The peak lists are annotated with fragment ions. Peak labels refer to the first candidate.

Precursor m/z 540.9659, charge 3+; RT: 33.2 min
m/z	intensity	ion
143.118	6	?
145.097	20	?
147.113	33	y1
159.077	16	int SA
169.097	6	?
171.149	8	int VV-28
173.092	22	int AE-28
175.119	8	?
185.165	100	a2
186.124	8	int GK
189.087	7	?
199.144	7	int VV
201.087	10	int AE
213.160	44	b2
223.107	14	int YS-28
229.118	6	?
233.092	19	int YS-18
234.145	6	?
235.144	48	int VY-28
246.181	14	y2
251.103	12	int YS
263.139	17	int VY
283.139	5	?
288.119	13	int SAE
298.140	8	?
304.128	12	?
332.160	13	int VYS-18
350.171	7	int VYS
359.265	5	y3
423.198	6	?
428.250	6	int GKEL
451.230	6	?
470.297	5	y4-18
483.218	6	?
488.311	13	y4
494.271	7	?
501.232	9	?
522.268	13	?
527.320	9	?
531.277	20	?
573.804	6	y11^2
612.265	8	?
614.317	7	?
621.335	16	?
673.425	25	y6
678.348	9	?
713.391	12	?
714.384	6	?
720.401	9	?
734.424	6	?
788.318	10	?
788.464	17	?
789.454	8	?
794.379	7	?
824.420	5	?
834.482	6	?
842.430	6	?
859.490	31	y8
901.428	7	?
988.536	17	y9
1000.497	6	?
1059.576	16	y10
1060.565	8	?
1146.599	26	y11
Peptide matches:
- LVVYSAEADGKELVK - secure, 99%
Error: -0.7 ppm
Bonds covered: 10 of 14
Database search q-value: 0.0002
Source protein: Large ribosomal subunit protein uL4 C-terminal domain-containing protein (MMYC01_208991, A0A175VVY8)
Organism: Madurella mycetomatis
Specificity: one end was not made by the enzyme

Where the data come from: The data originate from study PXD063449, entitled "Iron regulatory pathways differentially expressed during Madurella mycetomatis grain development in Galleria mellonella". The sample originates from Madurella mycetomatis. Protease used: trypsin. The measurements used Q Exactive as the mass spectrometer and HCD for fragmentation.